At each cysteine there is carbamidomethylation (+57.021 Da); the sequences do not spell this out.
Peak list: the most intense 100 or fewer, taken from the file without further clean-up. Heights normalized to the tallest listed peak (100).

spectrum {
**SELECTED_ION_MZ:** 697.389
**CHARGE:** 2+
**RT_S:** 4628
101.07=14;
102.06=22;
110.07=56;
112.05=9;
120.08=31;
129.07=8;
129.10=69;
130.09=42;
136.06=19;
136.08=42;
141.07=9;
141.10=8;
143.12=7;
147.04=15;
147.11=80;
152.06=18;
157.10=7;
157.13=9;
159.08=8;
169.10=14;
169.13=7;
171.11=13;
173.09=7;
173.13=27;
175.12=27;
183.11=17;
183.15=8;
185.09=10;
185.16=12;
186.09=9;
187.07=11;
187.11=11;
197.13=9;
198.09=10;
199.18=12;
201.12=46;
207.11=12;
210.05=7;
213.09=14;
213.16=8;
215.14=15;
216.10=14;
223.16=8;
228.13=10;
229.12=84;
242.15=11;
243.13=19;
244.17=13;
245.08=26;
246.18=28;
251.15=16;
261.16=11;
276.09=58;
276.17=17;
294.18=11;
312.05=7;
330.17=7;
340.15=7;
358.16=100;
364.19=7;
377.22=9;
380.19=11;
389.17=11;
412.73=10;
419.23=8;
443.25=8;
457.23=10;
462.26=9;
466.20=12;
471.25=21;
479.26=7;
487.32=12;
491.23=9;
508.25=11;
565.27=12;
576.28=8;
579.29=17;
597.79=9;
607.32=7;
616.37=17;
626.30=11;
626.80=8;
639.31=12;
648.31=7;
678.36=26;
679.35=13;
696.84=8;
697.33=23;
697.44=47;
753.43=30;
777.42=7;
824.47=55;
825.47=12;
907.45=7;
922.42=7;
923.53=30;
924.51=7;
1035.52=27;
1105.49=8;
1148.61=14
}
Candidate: LDELVAHEQIVK
Assignment confidence: 99%
Modified residues: none
Intensity explained: 46%
Backbone bonds with an ion: 10 of 11
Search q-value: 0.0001
Protein: Probable replication factor C subunit 5 (F44B9.8, P34429)
Taxon: Caenorhabditis elegans
Observed mass: 1392.763 Da
Order taken from the database: L1-D2
Annotated peaks:
358.16  b3
229.12  b2
147.11  y1
129.10  y1-H2O
110.07  imm(H)
824.47  y7
201.12  a2
130.09  y1-NH3
753.43  y6
923.53  y8
246.18  y2
1035.52  b9
102.06  imm(E)
471.25  b4
616.37  y5
101.07  imm(Q)
487.32  y4
466.20  internal-AHEQ
825.47  y7 isotope
508.25  internal-HEQI
457.23  internal-DELV
412.73  y7 2+
462.26  y8 2+
377.22  y6 2+
443.25  a4
907.45  b8
330.17  a3
340.15  b3-H2O

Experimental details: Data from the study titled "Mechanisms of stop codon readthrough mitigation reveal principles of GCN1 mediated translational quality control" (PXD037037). Species in the dataset: Caenorhabditis elegans and Homo sapiens. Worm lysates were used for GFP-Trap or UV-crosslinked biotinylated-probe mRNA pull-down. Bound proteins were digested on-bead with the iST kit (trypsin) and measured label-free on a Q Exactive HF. The peptides come from proteins digested with trypsin. Tandem mass spectra were obtained on Q Exactive HF by means of HCD fragmentation.